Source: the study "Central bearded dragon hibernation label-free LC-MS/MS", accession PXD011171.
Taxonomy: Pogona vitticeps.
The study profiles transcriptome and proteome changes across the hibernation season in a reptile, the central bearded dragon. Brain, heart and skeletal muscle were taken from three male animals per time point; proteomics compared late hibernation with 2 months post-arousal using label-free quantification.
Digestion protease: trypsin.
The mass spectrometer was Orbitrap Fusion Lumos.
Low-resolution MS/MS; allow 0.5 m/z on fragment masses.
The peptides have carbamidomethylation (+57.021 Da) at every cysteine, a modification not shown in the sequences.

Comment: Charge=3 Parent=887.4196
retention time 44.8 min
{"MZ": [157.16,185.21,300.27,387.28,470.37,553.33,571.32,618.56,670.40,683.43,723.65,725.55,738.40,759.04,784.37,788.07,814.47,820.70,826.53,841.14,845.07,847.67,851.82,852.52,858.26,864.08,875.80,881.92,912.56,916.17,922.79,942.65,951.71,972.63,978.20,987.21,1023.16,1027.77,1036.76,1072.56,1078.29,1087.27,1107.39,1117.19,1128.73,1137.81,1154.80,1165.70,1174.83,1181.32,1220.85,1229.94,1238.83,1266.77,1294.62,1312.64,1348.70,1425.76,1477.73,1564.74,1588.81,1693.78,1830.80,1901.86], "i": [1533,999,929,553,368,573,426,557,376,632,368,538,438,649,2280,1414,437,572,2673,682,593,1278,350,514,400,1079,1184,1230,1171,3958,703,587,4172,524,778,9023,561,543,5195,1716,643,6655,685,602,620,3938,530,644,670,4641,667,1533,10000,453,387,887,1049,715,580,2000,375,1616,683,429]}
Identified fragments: 157.16 is a(2) | 185.21 is b(2) | 300.27 is b(3) | 387.28 is b(4) | 571.32 is b(6)-H2O | 618.56 is y(9)++ | 670.40 is b(7)-H2O | 683.43 is y(5) | 759.04 is y(19)+++ | 784.37 is y(6) | 788.07 is y(20)+++ | 826.53 is y(21)+++ | 847.67 is y(13)++ | 864.08 is y(22)+++ | 912.56 is y(7) | 916.17 is y(14)++ | 942.65 is y(15)-H2O++ | 951.71 is y(15)++ | 987.21 is y(16)++ | 1036.76 is y(17)++ | 1072.56 is y(8) | 1087.27 is y(18)++ | 1128.73 is y(19)-H2O++ | 1137.81 is y(19)++ | 1181.32 is y(20)++ | 1229.94 is y(21)-H2O++ or y(21)-NH3++ | 1238.83 is y(21)++ | 1294.62 is b(13)-H2O | 1312.64 is b(13) | 1348.70 is y(10) | 1425.76 is b(14) | 1477.73 is y(11) | 1564.74 is y(12) | 1588.81 is b(15) | 1693.78 is y(13) | 1830.80 is y(14) | 1901.86 is y(15)
ID: ALDSTTVAAHESEIYCKTCYGRK
Match confidence: 99%
Chemical formula: C112H178N32O39S2
Monoisotopic mass: 2659.2370 Da
Precursor mass error: -0.0 ppm
Explained intensity: 83%
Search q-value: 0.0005
Source protein: Cysteine and glycine-rich protein 3 (CSRP3, A0A6J0SQ70)
Precursor neutral mass: 2659.237 Da